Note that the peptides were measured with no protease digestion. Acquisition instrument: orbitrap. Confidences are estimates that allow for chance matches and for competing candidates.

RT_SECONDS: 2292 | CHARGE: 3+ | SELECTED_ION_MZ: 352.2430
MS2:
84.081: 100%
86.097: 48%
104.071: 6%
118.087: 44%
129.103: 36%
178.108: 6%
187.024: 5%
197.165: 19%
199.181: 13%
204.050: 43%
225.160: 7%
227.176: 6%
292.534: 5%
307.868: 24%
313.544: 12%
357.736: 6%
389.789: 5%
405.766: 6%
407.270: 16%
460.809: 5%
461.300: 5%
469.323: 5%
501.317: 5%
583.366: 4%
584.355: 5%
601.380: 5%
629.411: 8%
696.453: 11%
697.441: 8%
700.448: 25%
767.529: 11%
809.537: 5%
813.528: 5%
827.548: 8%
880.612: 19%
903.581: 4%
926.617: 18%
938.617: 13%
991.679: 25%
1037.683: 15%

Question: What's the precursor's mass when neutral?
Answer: It comes to 1053.707 Da, via (m/z − 1.00728) × 3.

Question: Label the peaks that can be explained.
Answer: immonium K-NH3 84.081, immonium L/I 86.097, y(1)+ 118.087, b(2)-NH3+ 225.160, y(7)++ 407.270, b(8)-NH3++ 460.809, b(8)++ 469.323, y(4)+ 501.317, y(5)+ 629.411, y(6)+ 700.448, y(7)+ 813.528, y(8)+ 926.617

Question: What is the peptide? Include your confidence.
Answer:
  KILAKRINV | high, 99%

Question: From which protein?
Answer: Large ribosomal subunit protein eL21 (RPL21, P46778), residues 83 to 91.